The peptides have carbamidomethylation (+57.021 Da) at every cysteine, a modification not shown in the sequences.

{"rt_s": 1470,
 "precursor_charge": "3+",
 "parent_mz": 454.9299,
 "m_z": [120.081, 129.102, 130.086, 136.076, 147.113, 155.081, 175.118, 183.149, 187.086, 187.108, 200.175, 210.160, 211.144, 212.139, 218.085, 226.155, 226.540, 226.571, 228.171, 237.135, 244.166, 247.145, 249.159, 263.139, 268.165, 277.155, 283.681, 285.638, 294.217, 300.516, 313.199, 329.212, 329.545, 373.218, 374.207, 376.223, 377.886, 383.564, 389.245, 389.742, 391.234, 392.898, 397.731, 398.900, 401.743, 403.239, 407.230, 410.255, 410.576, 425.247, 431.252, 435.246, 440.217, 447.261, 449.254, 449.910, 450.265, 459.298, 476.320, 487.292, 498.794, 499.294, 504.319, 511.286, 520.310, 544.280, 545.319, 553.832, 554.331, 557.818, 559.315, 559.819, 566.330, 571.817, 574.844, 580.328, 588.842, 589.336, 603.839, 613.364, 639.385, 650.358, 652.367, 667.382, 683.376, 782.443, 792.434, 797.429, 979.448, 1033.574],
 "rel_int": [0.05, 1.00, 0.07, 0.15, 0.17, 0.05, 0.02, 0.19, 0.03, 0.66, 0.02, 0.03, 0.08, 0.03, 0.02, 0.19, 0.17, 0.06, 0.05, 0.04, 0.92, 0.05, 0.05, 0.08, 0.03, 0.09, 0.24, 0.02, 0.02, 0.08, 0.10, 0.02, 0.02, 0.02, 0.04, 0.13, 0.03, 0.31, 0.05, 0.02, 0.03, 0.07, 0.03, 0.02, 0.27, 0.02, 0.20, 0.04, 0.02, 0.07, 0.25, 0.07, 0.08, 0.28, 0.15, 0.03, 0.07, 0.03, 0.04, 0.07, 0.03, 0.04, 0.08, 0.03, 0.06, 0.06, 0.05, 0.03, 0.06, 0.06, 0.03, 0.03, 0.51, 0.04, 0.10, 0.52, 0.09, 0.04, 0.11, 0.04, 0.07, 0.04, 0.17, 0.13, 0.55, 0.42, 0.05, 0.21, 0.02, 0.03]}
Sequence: RGVPRPRPPYPA 98%
Mods: none
Formula: C62H99N21O14
Calculated mass: 1361.7680 Da
Mass error: -0.1 ppm
Explained intensity: 25%
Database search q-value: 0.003
Protein match: NADH:ubiquinone oxidoreductase, NADH-binding (51 kD) subunit (Ferpe_0861, H9UBT2)
Protein positions: 335-346
Observed mass: 1361.768 Da
Annotated peaks: 187.108 -> y2 | 580.328 -> b10-17^2+ | 401.743 -> b7-17^2+ | 283.681 -> b5^2+ | 797.429 -> y7 | 136.076 -> immonium Y | 449.254 -> precursor-17^3+ | 603.839 -> y11^2+ | 313.199 -> b3 | 588.842 -> b10^2+ | 450.265 -> b8-17^2+ | 544.280 -> y5 | 410.255 -> b4 | 1033.574 -> y9-17 | 498.794 -> b9-17^2+

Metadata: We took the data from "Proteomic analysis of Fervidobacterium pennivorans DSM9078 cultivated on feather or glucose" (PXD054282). Species sampled: Fervidobacterium pennivorans DSM 9078. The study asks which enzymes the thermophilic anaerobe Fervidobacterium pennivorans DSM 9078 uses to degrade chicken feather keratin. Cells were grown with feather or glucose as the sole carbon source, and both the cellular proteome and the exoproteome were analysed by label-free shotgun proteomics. Sample details: strain: DSM 9078; genome: CP003260. Protein cleavage by trypsin. Run on Orbitrap Exploris 480.